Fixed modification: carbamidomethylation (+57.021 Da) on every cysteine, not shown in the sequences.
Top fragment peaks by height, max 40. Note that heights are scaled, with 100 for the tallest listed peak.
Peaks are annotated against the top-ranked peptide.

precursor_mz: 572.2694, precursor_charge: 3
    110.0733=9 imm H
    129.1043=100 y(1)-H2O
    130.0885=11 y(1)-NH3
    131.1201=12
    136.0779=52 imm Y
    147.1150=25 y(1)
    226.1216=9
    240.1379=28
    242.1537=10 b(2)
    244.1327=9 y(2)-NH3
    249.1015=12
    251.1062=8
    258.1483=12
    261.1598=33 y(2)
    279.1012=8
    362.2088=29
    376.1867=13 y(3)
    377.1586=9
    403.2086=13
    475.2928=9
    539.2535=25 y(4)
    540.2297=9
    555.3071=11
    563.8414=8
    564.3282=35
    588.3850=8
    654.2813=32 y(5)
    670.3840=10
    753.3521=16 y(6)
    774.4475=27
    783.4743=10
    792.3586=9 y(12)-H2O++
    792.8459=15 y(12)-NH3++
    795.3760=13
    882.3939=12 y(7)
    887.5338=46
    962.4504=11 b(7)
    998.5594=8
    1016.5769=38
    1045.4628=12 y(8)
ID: IQQHYYEVDYDNK
Chance of being right: 0.99
Alternatives: -
Modified residues: none | Elemental formula: C77H107N19O26 | Mass error: +13.3 ppm | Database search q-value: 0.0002 | Species: Brochothrix thermosphacta | Measured neutral mass: 1713.786 Da

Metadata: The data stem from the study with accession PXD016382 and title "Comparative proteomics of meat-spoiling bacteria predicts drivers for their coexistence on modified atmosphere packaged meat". Protease used: trypsin. These are HCD spectra acquired on Q Exactive HF-X.